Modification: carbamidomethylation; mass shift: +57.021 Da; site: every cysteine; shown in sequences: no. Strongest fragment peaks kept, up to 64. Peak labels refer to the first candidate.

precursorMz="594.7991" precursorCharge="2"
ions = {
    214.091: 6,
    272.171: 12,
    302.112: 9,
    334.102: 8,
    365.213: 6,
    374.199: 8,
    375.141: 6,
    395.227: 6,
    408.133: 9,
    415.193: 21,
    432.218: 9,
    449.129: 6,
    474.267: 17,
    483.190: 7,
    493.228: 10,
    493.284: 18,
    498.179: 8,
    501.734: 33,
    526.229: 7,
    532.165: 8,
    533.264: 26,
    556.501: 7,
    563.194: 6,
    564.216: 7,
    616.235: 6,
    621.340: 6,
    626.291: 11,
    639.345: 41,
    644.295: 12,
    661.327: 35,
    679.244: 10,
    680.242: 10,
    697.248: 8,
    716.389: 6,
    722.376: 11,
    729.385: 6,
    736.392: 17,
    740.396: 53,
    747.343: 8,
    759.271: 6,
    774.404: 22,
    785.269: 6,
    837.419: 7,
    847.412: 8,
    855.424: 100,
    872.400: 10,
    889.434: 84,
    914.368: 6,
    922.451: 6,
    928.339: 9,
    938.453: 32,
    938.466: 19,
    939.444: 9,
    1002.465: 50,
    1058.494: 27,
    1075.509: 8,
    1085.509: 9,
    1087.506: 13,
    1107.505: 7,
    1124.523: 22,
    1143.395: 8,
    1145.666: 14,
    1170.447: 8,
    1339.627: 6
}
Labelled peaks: a2 = 272.171 | b3 = 415.193 | y4 = 432.218 | y5 = 533.264 | y6-NH3 = 644.295 | y6 = 661.327 | y7 = 774.404 | y8-NH3 = 872.400 | y8 = 889.434 | y9-NH3 = 1058.494 | y9 = 1075.509
Putative peptide: IWDLQTGAER (prob. 99%)
Modified residues: none | Calculated mass: 1187.5935 Da | Precursor error: -8.3 ppm | Matched intensity: 27% | Backbone bonds with an ion: 6 of 9 | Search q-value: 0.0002 | Protein's organism: Mus musculus

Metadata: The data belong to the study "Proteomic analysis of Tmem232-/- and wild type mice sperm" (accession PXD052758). The analysed material came from Mus musculus. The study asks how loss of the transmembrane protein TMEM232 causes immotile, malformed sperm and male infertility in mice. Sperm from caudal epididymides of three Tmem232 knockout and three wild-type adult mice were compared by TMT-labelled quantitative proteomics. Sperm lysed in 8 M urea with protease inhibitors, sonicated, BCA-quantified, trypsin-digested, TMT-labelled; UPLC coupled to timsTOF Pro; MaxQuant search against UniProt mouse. Sample details: material: sperm from caudal epididymis; time: 8 weeks old; multiplexed genotypes: Tmem232 knockout and wild type. The proteins underwent trypsin digestion. Acquisition instrument: timsTOF Pro. The peak lists were processed by MaxQuant, which moves fragments of known charge to their 1+ m/z.